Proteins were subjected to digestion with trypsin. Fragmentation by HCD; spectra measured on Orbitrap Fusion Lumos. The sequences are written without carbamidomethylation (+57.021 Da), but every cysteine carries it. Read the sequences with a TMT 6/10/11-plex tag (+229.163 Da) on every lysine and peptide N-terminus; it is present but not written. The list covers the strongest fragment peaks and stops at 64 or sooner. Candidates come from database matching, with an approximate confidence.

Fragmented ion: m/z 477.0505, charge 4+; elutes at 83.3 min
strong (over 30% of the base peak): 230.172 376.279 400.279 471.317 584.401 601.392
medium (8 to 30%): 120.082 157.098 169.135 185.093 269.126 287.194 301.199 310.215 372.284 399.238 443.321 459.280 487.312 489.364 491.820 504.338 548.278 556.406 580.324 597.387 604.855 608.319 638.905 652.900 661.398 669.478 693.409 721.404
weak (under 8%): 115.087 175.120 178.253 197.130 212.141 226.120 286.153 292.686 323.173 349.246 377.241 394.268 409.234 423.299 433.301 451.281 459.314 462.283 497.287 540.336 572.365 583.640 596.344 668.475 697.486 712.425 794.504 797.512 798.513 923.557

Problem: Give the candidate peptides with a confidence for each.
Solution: GIALLERPPQPQK, 99%

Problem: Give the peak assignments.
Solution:
| m/z | ion |
|---|---|
| 376.279 | y1 |
| 504.338 | y2 |
| 601.392 | y3 |
| 301.199 | y3(2+) |
| 923.557 | y6 |
| 462.283 | y6(2+) |
| 604.855 | y8(2+) |
| 661.398 | y9(2+) |
| 287.194 | b1 |
| 400.279 | b2 |
| 471.317 | b3 |
| 584.401 | b4 |
| 697.486 | b5 |
| 491.820 | b7(2+) |
| 652.900 | b10(2+) |
| 487.312 | y2-17 |
| 292.686 | y3-17(2+) |
| 712.425 | y4-17 |
| 596.344 | y8-17(2+) |
| 372.284 | a2 |
| 443.321 | a3 |
| 556.406 | a4 |
| 226.120 | PQ internal |
| 286.153 | ER internal |
| 323.173 | PPQ internal |
| 399.238 | LER internal |
| 230.172 | tag ion |

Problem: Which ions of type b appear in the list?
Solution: b1, b2, b3, b4, b5, b7 and b10.